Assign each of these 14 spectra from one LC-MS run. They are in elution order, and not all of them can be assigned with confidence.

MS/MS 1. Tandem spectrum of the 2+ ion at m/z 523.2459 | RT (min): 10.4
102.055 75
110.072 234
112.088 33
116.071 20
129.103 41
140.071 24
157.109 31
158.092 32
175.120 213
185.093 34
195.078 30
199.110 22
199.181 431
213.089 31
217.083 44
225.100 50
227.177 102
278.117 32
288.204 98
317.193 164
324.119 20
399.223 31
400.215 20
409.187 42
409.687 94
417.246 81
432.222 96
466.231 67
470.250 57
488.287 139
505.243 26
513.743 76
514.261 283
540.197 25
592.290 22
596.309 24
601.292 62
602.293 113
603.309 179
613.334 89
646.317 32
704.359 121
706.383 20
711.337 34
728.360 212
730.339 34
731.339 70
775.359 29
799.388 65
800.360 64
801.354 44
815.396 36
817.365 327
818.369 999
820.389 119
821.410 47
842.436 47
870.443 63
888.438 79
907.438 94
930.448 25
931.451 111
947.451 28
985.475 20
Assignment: TEMLHGDSR 85%
Theoretical neutral mass: 1044.4658 Da | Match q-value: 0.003 | Order not fixed by the main ion series: T1-E2, M3-S8
Fragment matches: immonium E = 102.06; immonium H = 110.07; immonium R-NH3 = 112.09; y1-H2O = 157.11; y1-NH3 = 158.09; y1 = 175.12; b2-H2O = 213.09; y7 = 815.40

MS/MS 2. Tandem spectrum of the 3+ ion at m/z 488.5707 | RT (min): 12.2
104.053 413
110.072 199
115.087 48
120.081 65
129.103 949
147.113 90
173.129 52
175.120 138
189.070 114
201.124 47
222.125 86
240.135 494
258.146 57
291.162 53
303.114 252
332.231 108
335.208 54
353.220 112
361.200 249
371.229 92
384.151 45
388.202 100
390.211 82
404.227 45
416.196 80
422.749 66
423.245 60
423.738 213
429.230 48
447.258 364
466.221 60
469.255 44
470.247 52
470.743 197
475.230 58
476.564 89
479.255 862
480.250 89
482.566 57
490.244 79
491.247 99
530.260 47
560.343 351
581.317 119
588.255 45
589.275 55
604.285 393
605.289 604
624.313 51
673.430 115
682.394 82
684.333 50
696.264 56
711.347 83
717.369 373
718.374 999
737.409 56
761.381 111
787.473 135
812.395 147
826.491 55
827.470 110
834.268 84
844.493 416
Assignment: QSADLHTSSFSQR 90%
Theoretical neutral mass: 1462.6801 Da | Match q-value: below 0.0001 | Order not fixed by the main ion series: Q1-L5, S9-F10, S11-Q12
Fragment matches: immonium H = 110.07; immonium F = 120.08; y1 = 175.12; b4-H2O = 384.15; y3 = 390.21; y8-H2O^2 = 466.22; y8^2 = 475.23; parent-H2O^3 = 482.57; y5 = 624.31; y6 = 711.35; y7 = 812.40
Likely co-fragmented peptide: EKINEWR (2+, m/z 487.76): b2 = 258.15; y2 = 361.20; b3 = 371.23; y3 = 490.24; y4 = 604.29; y5 = 717.37

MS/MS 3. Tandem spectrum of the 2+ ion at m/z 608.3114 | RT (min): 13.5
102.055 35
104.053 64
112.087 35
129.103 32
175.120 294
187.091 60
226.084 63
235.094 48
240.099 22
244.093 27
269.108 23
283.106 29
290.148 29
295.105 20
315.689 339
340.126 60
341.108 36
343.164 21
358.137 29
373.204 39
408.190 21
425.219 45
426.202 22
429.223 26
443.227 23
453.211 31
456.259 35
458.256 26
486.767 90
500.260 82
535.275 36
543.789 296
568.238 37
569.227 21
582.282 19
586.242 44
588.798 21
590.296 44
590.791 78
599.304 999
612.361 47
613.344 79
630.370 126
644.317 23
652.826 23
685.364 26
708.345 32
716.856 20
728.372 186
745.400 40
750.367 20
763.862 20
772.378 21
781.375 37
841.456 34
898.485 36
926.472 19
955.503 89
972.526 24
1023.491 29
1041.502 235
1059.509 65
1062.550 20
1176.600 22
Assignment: ENGGIDLARDR 99%
Theoretical neutral mass: 1214.6004 Da | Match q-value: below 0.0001 | Order not fixed by the main ion series: L7-R9
Fragment matches: a1 = 102.06; immonium R-NH3 = 112.09; y1 = 175.12; b2-H2O = 226.08; b2 = 244.09; b3-H2O = 283.11; y2 = 290.15; y5^2 = 315.69; b4-H2O = 340.13; b4-NH3 = 341.11; GGID internal = 343.16; b4 = 358.14; y6^2 = 373.20; y3-NH3 = 429.22; b5-H2O = 453.21; DLAR internal = 456.26; y8^2 = 458.26; y9^2 = 486.77; y4-NH3 = 500.26; y10-NH3^2 = 535.28; y10^2 = 543.79; b6-H2O = 568.24; b6-NH3 = 569.23; parent-H2O^2 = 599.30; y5-H2O = 612.36; y5-NH3 = 613.34; y5 = 630.37; y6-NH3 = 728.37; y6 = 745.40; y7-NH3 = 841.46; y8-NH3 = 898.49; b9 = 926.47; y9-NH3 = 955.50; y9 = 972.53; b10-H2O = 1023.49; b10 = 1041.50

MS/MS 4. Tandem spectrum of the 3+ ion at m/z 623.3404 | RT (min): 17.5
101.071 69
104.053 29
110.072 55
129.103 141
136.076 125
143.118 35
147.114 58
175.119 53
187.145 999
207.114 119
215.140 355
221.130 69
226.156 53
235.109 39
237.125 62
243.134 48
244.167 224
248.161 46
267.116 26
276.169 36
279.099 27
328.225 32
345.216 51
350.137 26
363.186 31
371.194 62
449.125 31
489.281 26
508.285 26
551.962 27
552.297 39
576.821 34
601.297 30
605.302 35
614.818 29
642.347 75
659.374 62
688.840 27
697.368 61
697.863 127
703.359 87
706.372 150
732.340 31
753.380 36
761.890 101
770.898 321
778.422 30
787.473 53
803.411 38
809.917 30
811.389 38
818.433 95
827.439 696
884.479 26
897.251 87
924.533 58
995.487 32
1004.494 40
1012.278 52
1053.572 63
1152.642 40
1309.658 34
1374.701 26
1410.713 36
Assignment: TIIEQMVEHKGEKTPK 99%
Theoretical neutral mass: 1866.9873 Da | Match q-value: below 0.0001 | Order not fixed by the main ion series: T1-I2, G11-K13
Fragment matches: immonium Q = 101.07; immonium M = 104.05; immonium H = 110.07; y1-H2O = 129.10; y1 = 147.11; a2 = 187.15; b2 = 215.14; y2-H2O = 226.16; IE internal = 243.13; y2 = 244.17; b3 = 328.23; y3 = 345.22; IEQ internal = 371.19; y14^3 = 551.96; y14^3+i = 552.30; y10^2 = 576.82; y11^2 = 642.35; y6 = 659.37; y12-H2O^2 = 697.37; y12-NH3^2 = 697.86; y12^2 = 706.37; y13-H2O^2 = 761.89; y13^2 = 770.90; y7 = 787.47; y14-H2O^2 = 818.43; y14^2 = 827.44; y8 = 924.53; y9 = 1053.57; y10 = 1152.64

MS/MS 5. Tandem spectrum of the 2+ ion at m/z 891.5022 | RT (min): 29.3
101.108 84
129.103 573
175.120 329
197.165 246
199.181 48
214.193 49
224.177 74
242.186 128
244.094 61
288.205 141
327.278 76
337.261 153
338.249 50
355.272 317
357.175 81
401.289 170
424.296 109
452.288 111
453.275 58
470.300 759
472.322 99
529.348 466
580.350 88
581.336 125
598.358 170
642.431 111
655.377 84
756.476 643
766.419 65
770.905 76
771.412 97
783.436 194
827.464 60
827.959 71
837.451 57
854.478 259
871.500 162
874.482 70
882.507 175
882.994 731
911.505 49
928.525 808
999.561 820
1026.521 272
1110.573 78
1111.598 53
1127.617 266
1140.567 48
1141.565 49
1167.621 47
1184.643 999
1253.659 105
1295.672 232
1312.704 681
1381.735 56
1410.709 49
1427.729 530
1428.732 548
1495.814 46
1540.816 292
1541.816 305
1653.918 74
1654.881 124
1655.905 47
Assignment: KLLDQGQAGDNIGALLR 99%
Theoretical neutral mass: 1780.9795 Da | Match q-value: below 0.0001 | Order not fixed by the main ion series: K1-L2
Fragment matches: a1 = 101.11; y1 = 175.12; a2 = 214.19; b2-H2O = 224.18; b2 = 242.19; DQ internal = 244.09; y2 = 288.21; a3 = 327.28; b3-H2O = 337.26; b3-NH3 = 338.25; b3 = 355.27; LDQ internal = 357.18; y3 = 401.29; b4-H2O = 452.29; b4-NH3 = 453.28; b4 = 470.30; y4 = 472.32; y5 = 529.35; b5-H2O = 580.35; b5-NH3 = 581.34; b5 = 598.36; y6 = 642.43; b6 = 655.38; y7 = 756.48; b7-NH3 = 766.42; y15^2 = 770.91; y15^2+i = 771.41; b7 = 783.44; b8-NH3 = 837.45; b8 = 854.48; y8 = 871.50; parent-NH3^2 = 882.99; b9 = 911.51; y9 = 928.53; y10 = 999.56; b10 = 1026.52; y11 = 1127.62; b11 = 1140.57; b11+i = 1141.57; y12-NH3 = 1167.62; y12 = 1184.64; b12 = 1253.66; y13-NH3 = 1295.67; y13 = 1312.70; y14-NH3 = 1410.71; y14 = 1427.73; y14+i = 1428.73; y15 = 1540.82; y15+i = 1541.82

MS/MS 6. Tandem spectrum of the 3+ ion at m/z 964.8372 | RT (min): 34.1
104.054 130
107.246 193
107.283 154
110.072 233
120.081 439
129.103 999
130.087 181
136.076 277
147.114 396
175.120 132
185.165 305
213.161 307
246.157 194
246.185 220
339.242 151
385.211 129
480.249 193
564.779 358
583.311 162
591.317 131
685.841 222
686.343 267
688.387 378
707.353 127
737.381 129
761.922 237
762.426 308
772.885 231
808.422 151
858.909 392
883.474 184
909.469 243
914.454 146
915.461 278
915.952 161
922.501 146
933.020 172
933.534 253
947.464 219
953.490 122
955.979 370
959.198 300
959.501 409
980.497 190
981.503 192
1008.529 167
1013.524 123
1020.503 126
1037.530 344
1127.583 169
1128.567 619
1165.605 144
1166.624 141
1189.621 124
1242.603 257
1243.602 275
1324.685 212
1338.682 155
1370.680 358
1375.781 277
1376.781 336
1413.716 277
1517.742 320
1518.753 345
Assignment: MGQALRNEIDLEFPLKQTAFNTEVK 90%
Theoretical neutral mass: 2891.4851 Da | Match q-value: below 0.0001 | Order not fixed by the main ion series: M1-I9, L11-E12, P14-L15, F20-E23
Fragment matches: immonium M = 104.05; immonium F = 120.08; y1-H2O = 129.10; y1-NH3 = 130.09; y1 = 147.11; y2 = 246.19; PLK internal = 339.24; b10^2 = 564.78; y10^2 = 583.31; b12^2 = 685.84; b12^2+i = 686.34; y12^2 = 688.39; y6 = 737.38; y13^2 = 761.92; y13^2+i = 762.43; y7 = 808.42; y8 = 909.47; b9 = 1013.52; y9-NH3 = 1020.50; y9 = 1037.53; b10 = 1128.57; y10 = 1165.61; b12 = 1370.68; y12 = 1375.78; y12+i = 1376.78; b13 = 1517.74; b13+i = 1518.75
Likely co-fragmented peptide: VLGDMGLDFGTKVDGFEK (2+, m/z 964.48): b2 = 213.16; b4 = 385.21; y4 = 480.25; y10 = 1127.58; y11 = 1242.60

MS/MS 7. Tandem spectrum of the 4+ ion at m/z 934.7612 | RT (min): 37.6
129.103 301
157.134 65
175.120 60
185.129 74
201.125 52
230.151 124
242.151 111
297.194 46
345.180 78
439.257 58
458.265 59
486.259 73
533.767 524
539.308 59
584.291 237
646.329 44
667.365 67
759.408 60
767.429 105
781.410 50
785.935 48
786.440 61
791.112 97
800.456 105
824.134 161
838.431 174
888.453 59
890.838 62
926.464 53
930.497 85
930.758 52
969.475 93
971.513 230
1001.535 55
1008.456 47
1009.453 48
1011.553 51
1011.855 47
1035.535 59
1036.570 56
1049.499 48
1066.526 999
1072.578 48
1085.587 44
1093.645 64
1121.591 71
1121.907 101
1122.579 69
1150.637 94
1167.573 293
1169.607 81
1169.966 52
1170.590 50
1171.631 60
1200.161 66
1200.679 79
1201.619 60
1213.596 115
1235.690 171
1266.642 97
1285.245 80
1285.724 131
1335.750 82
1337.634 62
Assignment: TKDIGMLELAEKAGIKYPLIDVAVTPMGNGAGHAVR 99%
Theoretical neutral mass: 3734.9852 Da | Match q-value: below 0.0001 | Order not fixed by the main ion series: T1-K2, G5-M6, K12-I15, K16-L19, I20-D21, G30-A31, H33-V35
Fragment matches: LA-CO internal = 157.13; y1 = 175.12; LA internal = 185.13; VT internal = 201.13; b2 = 230.15; AGI internal = 242.15; b3 = 345.18; PLID internal = 439.26; b4 = 458.27; y11^2 = 533.77; y5 = 539.31; y12^2 = 584.29; b6 = 646.33; y7 = 667.37; b7 = 759.41; b21^3 = 767.43; y8 = 781.41; b15^2 = 785.94; b15^2+i = 786.44; b22^3 = 800.46; b23^3 = 824.13; y9 = 838.43; b8 = 888.45; b25^3 = 890.84; parent-NH3^4 = 930.50; y10 = 969.48; b9 = 1001.54; b19^2 = 1036.57; y11-NH3 = 1049.50; y11 = 1066.53; b10 = 1072.58; b32^3 = 1085.59; b21^2 = 1150.64; y12 = 1167.57; b22^2 = 1200.16; b11 = 1201.62; b23^2 = 1235.69; y13 = 1266.64; b25^2 = 1335.75

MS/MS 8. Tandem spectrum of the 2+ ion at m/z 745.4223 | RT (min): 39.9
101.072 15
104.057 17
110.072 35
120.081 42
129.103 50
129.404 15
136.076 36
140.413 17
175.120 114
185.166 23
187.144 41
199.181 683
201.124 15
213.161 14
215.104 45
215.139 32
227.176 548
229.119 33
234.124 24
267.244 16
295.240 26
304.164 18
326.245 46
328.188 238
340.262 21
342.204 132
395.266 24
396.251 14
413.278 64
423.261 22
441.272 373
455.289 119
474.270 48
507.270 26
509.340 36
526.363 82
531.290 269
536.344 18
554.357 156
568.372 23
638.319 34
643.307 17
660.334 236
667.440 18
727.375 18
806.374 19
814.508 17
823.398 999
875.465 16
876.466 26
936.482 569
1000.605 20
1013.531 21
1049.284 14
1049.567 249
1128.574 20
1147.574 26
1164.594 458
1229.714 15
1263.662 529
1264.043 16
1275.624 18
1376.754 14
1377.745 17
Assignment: LIVDLIYEGGLER 99%
Theoretical neutral mass: 1488.8188 Da | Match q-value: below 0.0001 | Order not fixed by the main ion series: G10-L11
Fragment matches: immonium Y = 136.08; y1 = 175.12; IV-CO internal = 185.17; a2 = 199.18; DL-CO internal = 201.12; IV internal = 213.16; VD internal = 215.10; b2 = 227.18; DL internal = 229.12; y2 = 304.16; b3 = 326.25; IVD internal = 328.19; DLI internal = 342.20; a4 = 413.28; b4-H2O = 423.26; b4 = 441.27; y4 = 474.27; a5 = 526.36; y5 = 531.29; b5-H2O = 536.34; b5 = 554.36; y6-NH3 = 643.31; y6 = 660.33; b6 = 667.44; y7-NH3 = 806.37; y7 = 823.40; y8 = 936.48; y9 = 1049.57; y10-NH3 = 1147.57; y10 = 1164.59; y11 = 1263.66; y12 = 1376.75

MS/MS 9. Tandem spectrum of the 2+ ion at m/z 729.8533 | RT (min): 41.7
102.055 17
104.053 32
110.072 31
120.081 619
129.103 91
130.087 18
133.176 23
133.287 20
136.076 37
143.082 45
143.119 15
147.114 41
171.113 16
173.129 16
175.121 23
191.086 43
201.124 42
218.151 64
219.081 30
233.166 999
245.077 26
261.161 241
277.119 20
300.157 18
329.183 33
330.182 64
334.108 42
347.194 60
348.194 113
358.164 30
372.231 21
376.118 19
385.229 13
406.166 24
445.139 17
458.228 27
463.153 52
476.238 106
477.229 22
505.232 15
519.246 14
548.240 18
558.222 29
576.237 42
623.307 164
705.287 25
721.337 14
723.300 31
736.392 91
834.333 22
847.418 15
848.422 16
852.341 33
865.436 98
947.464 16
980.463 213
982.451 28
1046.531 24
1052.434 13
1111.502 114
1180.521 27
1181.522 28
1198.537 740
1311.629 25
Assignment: FISMDELFEEAK 99%
Theoretical neutral mass: 1457.6748 Da | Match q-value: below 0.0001 | Order not fixed by the main ion series: none
Fragment matches: immonium E = 102.06; immonium M = 104.05; immonium F = 120.08; y1-H2O = 129.10; y1-NH3 = 130.09; y1 = 147.11; SM-CO internal = 191.09; y2-NH3 = 201.12; y2 = 218.15; SM internal = 219.08; a2 = 233.17; DE internal = 245.08; b2 = 261.16; FE internal = 277.12; y3-H2O = 329.18; b3-H2O = 330.18; SMD internal = 334.11; y3 = 347.19; b3 = 348.19; DEL internal = 358.16; MDE internal = 376.12; FEE internal = 406.17; y4-H2O = 458.23; SMDE internal = 463.15; y4 = 476.24; DELF internal = 505.23; ELFE internal = 519.25; y5 = 623.31; parent-NH3^2 = 721.34; b6 = 723.30; y6 = 736.39; y7-H2O = 847.42; y7-H2O+i = 848.42; y7 = 865.44; y8 = 980.46; y9 = 1111.50; y10-H2O = 1180.52; y10-H2O+i = 1181.52; y10 = 1198.54; y11 = 1311.63

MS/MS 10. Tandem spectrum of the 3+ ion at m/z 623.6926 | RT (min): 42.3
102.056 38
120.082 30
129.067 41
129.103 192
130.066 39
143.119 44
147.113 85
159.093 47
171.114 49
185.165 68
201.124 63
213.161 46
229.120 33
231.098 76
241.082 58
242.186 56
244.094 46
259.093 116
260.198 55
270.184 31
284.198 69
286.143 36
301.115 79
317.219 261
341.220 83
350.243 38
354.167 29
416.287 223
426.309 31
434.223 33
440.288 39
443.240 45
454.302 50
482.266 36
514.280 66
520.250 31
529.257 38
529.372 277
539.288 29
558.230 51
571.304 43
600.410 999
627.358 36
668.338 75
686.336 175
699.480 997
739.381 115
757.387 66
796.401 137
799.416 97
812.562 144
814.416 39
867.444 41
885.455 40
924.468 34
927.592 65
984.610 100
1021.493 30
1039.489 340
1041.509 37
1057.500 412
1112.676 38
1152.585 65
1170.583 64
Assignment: EEIKWAGAGDIVALVGLK 99%
Theoretical neutral mass: 1868.0407 Da | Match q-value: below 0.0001 | Order not fixed by the main ion series: I3-A6
Fragment matches: a1 = 102.06; AG internal = 129.07; y1-H2O = 129.10; VA-CO internal = 143.12; y1 = 147.11; immonium W = 159.09; VA internal = 171.11; IV-CO internal = 185.17; DI-CO internal = 201.12; IV internal = 213.16; DI internal = 229.12; a2 = 231.10; b2-H2O = 241.08; y2-H2O = 242.19; AGD internal = 244.09; b2 = 259.09; y2 = 260.20; LVG internal = 270.18; IVA internal = 284.20; GDI internal = 286.14; GAGD internal = 301.12; y3 = 317.22; ALVG internal = 341.22; y7^2 = 350.24; b3-H2O = 354.17; y4 = 416.29; b8-H2O^2 = 434.22; KWAG internal = 443.24; b4-H2O = 482.27; b10-H2O^2 = 520.25; b10^2 = 529.26; y5 = 529.37; y6 = 600.41; b5-H2O = 668.34; y7 = 699.48; b6-H2O = 739.38; b6 = 757.39; b7-H2O = 796.40; y8 = 812.56; b7 = 814.42; b8-H2O = 867.44; b8 = 885.46; b9-H2O = 924.47; y9 = 927.59; y10 = 984.61; b10-H2O = 1039.49; b10 = 1057.50; y12 = 1112.68; b11 = 1170.58

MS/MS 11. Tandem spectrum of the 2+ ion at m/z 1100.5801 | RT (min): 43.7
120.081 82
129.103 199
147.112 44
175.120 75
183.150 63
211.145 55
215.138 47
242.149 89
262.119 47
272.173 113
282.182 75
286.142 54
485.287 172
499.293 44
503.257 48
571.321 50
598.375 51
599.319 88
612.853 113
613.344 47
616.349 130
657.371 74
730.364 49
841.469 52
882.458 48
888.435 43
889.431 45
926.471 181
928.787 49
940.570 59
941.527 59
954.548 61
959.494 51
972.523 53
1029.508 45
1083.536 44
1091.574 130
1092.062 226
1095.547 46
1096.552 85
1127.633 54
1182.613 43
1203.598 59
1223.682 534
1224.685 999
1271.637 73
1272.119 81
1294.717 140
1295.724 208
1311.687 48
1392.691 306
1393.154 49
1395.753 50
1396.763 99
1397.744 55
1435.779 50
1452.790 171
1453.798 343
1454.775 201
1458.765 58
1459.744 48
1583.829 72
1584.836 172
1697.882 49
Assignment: EQGALDKFEEVLNEIPNVR 90%
Theoretical neutral mass: 2199.1172 Da | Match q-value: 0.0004 | Order not fixed by the main ion series: E1-K7, E9-V11, L12-E14, P16-V18
Fragment matches: immonium F = 120.08; y1 = 175.12; y4 = 485.29; y5 = 598.38; b8 = 889.43; y8 = 954.55; parent-H2O^2 = 1091.57; parent-NH3^2 = 1092.06; y11 = 1311.69; y12 = 1458.77
Likely co-fragmented peptide: AAVFNLMGTAPGEGLLSAGGLPR (2+, m/z 1100.09): b3 = 242.15; y2 = 272.17; b6 = 616.35; y7 = 657.37; y13 = 1223.68; y14 = 1294.72; y16 = 1452.79; y17 = 1583.83

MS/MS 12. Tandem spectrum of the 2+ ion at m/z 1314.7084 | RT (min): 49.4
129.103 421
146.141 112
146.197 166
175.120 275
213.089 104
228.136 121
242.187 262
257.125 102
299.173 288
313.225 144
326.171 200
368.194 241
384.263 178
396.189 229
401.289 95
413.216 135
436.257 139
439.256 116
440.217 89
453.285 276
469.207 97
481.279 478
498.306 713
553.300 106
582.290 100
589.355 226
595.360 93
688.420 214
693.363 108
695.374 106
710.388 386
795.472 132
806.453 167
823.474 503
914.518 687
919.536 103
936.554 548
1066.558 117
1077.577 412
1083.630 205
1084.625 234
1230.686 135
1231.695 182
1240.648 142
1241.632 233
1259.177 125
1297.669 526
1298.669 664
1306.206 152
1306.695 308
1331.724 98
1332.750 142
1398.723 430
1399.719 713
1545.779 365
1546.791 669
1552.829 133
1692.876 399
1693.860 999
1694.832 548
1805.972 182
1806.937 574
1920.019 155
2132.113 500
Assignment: LKAANPDIIFFTGYYPEVGMLLR 99%
Theoretical neutral mass: 2627.3822 Da | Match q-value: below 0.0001 | Order not fixed by the main ion series: L1-K2, P16-E17, G19-M20
Fragment matches: y1 = 175.12; PD internal = 213.09; b2 = 242.19; AAN internal = 257.13; b3 = 313.23; PDI internal = 326.17; b4 = 384.26; y3 = 401.29; PDII internal = 439.26; NPDI internal = 440.22; b5-NH3 = 481.28; b5 = 498.31; y5 = 589.36; b6 = 595.36; y6 = 688.42; b7-NH3 = 693.36; b7 = 710.39; a8 = 795.47; b8-NH3 = 806.45; b8 = 823.47; y8 = 914.52; b9-NH3 = 919.54; b9 = 936.55; y9 = 1077.58; b10 = 1083.63; b10+i = 1084.63; b11 = 1230.69; b11+i = 1231.70; y10 = 1240.65; y11 = 1297.67; y11+i = 1298.67; parent-NH3^2 = 1306.21; y12 = 1398.72; y12+i = 1399.72; y13 = 1545.78; y13+i = 1546.79; y14 = 1692.88

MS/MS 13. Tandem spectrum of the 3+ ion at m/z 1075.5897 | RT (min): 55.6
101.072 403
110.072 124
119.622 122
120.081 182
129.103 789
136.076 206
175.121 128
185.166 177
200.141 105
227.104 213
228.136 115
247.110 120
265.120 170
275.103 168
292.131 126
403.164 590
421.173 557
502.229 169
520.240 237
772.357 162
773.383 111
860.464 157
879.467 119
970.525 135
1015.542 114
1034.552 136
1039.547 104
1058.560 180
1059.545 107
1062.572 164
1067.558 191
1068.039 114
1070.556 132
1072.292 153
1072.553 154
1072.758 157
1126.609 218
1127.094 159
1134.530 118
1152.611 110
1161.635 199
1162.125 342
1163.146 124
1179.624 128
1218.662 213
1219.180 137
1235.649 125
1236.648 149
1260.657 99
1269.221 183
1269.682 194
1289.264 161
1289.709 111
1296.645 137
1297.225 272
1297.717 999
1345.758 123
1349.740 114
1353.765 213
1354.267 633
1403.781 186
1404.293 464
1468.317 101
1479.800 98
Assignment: EYQVLGTLAAIELAFKELGYNAEGGVAAAKK 60%
Fragment matches: immonium Q = 101.07; immonium F = 120.08; y1-H2O = 129.10; immonium Y = 136.08; GVA internal = 228.14; a2 = 265.12; b2-H2O = 275.10; b3-H2O = 403.16; b3 = 421.17; b4-H2O = 502.23; b4 = 520.24; b7-H2O = 773.38; y11 = 1015.54; y23-NH3^2 = 1152.61; y13 = 1235.65; y13+i = 1236.65

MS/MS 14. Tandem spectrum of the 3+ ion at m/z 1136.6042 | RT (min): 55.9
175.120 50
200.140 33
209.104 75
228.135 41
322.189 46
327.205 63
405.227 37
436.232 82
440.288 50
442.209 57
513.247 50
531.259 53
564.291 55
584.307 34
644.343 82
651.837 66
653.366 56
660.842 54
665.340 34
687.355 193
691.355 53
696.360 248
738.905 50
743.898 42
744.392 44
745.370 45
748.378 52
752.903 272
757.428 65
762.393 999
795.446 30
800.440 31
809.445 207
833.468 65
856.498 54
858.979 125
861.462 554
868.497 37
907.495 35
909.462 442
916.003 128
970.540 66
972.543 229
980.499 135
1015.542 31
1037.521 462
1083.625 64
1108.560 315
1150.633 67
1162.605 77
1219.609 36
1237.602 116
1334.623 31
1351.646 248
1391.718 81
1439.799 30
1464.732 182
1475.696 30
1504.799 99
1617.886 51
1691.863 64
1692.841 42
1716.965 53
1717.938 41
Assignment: AHPVTGQGLPGFGTAILVNIINEAGAFPTQNFR 99%
Theoretical neutral mass: 3406.7786 Da | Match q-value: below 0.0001 | Order not fixed by the main ion series: A1-H2, P3-V4, T5-Q7, P10-G11, G13-T14
Fragment matches: y1 = 175.12; NI-CO internal = 200.14; b2 = 209.10; NI internal = 228.14; y2 = 322.19; LVN internal = 327.21; b4 = 405.23; y3 = 436.23; ILVN internal = 440.29; PGFGTA internal = 531.26; y4 = 564.29; b14-H2O^2 = 651.84; b14^2 = 660.84; y5 = 665.34; b15-H2O^2 = 687.36; b7 = 691.36; b15^2 = 696.36; b16-H2O^2 = 743.90; b16-H2O^2+i = 744.39; y6-NH3 = 745.37; b8 = 748.38; b16^2 = 752.90; y6 = 762.39; b17-H2O^2 = 800.44; b17^2 = 809.45; a9 = 833.47; b18^2 = 858.98; b9 = 861.46; b19-NH3^2 = 907.50; y7 = 909.46; b19^2 = 916.00; b20^2 = 972.54; y8 = 980.50; b11 = 1015.54; y9 = 1037.52; y10 = 1108.56; b23^2 = 1150.63; b12 = 1162.61; y11 = 1237.60; y12-NH3 = 1334.62; y12 = 1351.65; b15 = 1391.72; y13 = 1464.73; b16 = 1504.80; b17 = 1617.89; y15 = 1691.86; b18 = 1716.97

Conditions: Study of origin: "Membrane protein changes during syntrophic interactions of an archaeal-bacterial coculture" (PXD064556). The study covers Nitratidesulfovibrio vulgaris str. Hildenborough and Methanococcus maripaludis S2. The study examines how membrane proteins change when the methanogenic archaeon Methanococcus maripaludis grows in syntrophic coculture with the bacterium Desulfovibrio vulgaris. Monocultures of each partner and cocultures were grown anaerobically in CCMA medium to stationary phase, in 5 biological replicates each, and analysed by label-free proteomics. Stationary-phase cells pelleted, washed, sonicated in Tris; 100 µg protein reduced, alkylated and trypsin-digested by protein aggregation capture; peptides analysed by EASY nanoLC1000 with Orbitrap Exploris 480 MS/MS, label-free. Sample conditions: material: whole cells; medium: CCMA medium, anaerobic, 37 °C; time: stationary phase. Digestion was done with trypsin. MS/MS on Orbitrap Exploris 480, fragmentation by HCD.